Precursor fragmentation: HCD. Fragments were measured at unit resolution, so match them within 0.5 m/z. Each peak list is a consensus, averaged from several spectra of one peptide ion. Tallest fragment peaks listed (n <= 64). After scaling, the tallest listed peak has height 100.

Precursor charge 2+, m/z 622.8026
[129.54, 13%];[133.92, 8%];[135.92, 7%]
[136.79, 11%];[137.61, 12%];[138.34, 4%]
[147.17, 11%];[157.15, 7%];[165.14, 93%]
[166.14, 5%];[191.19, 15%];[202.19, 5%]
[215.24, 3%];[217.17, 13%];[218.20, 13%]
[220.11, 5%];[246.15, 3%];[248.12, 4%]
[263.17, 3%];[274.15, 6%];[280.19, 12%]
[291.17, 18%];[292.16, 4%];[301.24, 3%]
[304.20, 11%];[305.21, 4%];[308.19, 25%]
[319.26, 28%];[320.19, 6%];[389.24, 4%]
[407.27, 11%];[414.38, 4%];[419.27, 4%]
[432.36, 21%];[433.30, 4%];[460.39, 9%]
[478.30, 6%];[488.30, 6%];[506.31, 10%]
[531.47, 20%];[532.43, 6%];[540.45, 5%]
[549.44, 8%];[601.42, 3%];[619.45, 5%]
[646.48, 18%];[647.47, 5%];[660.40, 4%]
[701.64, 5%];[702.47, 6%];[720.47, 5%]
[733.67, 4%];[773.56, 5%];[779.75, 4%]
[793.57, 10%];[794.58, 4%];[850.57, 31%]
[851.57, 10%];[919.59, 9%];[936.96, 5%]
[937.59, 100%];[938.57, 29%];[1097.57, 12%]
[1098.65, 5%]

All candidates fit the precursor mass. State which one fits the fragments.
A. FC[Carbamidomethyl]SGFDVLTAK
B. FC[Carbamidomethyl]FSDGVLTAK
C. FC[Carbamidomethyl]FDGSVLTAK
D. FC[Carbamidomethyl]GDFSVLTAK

The peptide is FC[Carbamidomethyl]SGFDVLTAK (A).

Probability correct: 99%
Matched peaks:
147.17 → y1
218.20 → y2
319.26 → y3
432.36 → y4
531.47 → y5
646.48 → y6
793.57 → y7
850.57 → y8
937.59 → y9
1097.57 → y10
549.44 → y10^2
308.19 → b2
301.24 → y3-H2O
414.38 → y4-H2O
919.59 → y9-H2O
460.39 → y9-H2O^2
291.17 → b2-NH3
280.19 → a2
433.30 → y4 13C
532.43 → y5 13C
647.47 → y6 13C
794.58 → y7 13C
851.57 → y8 13C
938.57 → y9 13C